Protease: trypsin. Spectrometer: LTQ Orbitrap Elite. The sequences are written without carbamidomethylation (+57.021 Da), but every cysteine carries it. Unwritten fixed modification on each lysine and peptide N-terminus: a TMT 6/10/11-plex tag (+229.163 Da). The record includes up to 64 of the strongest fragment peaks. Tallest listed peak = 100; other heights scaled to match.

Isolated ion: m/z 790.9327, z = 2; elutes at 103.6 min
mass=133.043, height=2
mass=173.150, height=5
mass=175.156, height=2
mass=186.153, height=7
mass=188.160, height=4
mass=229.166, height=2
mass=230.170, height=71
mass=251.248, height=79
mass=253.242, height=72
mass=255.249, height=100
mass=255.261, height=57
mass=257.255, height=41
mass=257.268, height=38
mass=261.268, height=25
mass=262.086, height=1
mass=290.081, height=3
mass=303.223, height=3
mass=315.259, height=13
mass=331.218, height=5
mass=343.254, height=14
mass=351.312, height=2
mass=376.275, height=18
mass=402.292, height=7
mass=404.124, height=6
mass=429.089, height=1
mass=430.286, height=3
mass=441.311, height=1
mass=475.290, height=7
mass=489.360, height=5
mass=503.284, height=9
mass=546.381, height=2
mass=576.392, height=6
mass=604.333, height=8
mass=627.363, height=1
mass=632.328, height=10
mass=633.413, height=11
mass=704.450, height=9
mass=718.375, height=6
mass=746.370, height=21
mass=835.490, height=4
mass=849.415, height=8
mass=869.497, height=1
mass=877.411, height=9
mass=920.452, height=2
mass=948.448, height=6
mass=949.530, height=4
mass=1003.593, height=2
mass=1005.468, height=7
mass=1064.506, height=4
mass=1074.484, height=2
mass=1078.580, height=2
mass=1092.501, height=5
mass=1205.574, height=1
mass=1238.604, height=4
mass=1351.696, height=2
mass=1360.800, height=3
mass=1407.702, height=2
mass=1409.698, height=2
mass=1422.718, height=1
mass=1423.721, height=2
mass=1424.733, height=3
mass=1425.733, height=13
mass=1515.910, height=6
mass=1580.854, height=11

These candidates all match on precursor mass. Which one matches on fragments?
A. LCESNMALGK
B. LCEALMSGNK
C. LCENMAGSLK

LCENMAGSLK, option C. Matched b and y fragment ions: 9 for A, 8 for B and 18 for C.

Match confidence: confident, 99%
Peaks accounted for: 133.043 -> imm C(cam), 230.170 -> tag ion, 315.259 -> a1, 343.254 -> b1, 376.275 -> y1, 404.124 -> int(CEN), 475.290 -> a2, 489.360 -> y2, 503.284 -> b2, 576.392 -> y3, 604.333 -> a3, 632.328 -> b3, 633.413 -> y4, 704.450 -> y5, 718.375 -> a4, 746.370 -> b4, 835.490 -> y6, 849.415 -> a5, 877.411 -> b5, 920.452 -> a6, 948.448 -> b6, 949.530 -> y7, 1005.468 -> b7, 1064.506 -> a8, 1074.484 -> b8-H2O, 1078.580 -> y8, 1092.501 -> b8, 1205.574 -> b9, 1238.604 -> y9, 1580.854 -> prec